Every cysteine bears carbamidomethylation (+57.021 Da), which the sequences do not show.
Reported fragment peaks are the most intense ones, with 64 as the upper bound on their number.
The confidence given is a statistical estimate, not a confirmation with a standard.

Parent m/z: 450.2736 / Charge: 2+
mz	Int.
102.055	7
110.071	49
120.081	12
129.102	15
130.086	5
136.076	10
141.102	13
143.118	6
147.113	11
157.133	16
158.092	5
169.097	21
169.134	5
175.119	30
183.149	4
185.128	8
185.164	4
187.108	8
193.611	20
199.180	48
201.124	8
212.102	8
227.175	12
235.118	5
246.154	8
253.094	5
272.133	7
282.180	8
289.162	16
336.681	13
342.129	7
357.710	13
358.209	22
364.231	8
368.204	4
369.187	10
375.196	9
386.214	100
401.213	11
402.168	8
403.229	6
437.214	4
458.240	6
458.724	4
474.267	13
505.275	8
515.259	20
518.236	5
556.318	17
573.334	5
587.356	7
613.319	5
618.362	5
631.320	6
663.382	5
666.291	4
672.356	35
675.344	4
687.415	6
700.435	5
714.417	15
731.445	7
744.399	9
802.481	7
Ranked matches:
  PAIIFPNK, confident, 99%
Precursor error: +5.6 ppm
Share of listed intensity explained: 20%
Bond coverage: 6 of 7
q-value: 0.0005
Order not shown by the fragments: P6-N7
Assigned peaks: 147.113 (y1+ +K), 358.209 (y3+ +PN), 505.275 (y4+ +F), 618.362 (y5+ +I), 731.445 (y6+ +I), 802.481 (y7+ +A), 169.097 (b2+ +PA), 282.180 (b3+ +I), 129.102 (y1-H2O+), 130.086 (y1-NH3+), 714.417 (y6-NH3+), 357.710 (y6-NH3++), 141.102 (a2+), 120.081 (F immonium)

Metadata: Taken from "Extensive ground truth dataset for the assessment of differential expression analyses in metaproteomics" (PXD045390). The protease here was trypsin. Note that the data were acquired on Orbitrap Exploris 480 with HCD fragmentation.